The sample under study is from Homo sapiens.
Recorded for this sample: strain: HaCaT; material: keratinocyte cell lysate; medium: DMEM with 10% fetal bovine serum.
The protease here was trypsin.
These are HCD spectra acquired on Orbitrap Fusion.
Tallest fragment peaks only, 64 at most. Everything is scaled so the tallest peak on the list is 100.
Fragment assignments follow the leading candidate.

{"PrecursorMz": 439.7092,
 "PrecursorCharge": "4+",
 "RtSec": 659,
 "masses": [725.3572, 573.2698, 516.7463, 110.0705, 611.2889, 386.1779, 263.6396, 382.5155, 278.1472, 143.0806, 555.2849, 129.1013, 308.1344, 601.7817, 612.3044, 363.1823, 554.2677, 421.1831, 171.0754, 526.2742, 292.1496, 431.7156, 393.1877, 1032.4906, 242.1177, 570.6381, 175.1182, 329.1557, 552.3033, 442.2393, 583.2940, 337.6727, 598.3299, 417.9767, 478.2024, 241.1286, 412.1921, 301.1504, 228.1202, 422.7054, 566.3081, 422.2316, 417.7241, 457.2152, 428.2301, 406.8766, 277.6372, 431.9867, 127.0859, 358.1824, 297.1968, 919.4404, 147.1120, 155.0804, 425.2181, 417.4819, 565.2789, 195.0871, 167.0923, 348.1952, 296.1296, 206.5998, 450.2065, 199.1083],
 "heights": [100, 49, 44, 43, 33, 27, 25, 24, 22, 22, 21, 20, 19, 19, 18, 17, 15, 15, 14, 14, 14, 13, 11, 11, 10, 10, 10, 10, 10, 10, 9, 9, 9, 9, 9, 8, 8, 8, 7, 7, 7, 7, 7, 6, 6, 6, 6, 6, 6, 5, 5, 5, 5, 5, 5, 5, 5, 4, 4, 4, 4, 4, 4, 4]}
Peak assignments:
110.0705  imm H
127.0859  GP-28 internal
143.0806  GP(ox)-28 internal
155.0804  GP internal
167.0923  GH-28 internal
171.0754  GP(ox) internal
175.1182  y1
195.0871  GH internal
242.1177  b5^2
277.6372  b6^2
278.1472  y5^2
308.1344  P(ox)GH internal
329.1557  b3
358.1824  a4
363.1823  y7^2
382.5155  y11^3
386.1779  b4
421.1831  P(ox)P(ox)GH internal
425.2181  y4-17
431.7156  y8^2
442.2393  y4
478.2024  P(ox)GHP(ox)G internal
516.7463  y10^2
526.2742  a6
554.2677  b6
555.2849  y5
573.2698  y11^2
583.2940  a7
601.7817  y12^2
611.2889  b7
612.3044  y6
725.3572  y7
919.4404  y9
1032.4906  y10
Best match: GDRGPAGP(ox)P(ox)GHP(ox)GP(ox)P(ox)GPR (70%)
Precursor neutral mass: 1754.808 Da